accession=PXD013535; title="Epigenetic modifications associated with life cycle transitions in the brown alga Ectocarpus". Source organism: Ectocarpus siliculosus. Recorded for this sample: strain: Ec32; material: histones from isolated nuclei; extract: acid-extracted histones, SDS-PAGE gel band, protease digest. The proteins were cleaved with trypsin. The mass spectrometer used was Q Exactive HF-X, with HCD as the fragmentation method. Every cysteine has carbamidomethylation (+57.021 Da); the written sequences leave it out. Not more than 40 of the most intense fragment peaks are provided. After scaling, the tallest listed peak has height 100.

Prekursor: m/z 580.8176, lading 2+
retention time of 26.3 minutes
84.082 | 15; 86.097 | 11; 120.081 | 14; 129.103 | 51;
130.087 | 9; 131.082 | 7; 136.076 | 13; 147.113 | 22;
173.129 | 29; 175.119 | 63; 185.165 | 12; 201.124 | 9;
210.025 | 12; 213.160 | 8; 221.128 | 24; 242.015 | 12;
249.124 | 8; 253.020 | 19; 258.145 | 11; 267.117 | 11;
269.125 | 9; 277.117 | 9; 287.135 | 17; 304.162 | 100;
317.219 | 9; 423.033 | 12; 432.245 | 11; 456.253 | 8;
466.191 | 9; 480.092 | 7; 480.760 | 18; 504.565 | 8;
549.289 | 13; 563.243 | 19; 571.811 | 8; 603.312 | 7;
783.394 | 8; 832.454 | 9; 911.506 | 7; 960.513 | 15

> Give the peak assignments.
imm(K-NH3) (84.082), imm(L/I) (86.097), a2 (173.129), y1 (175.119), b2 (201.124), b3 (258.145), y4-H2O (456.253), y9^2 (480.760), parent-H2O^2 (571.811), y5 (603.312), y7 (832.454), y9 (960.513)

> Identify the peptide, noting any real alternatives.
SLGATKEDLAR
How sure: near certain, 99%

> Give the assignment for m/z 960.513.
For m/z 960.513, the assignment is y9: the last 9 residues (GATKEDLAR), charge 1+.

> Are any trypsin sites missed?
Missed cleavages: 1; C-terminal to K6.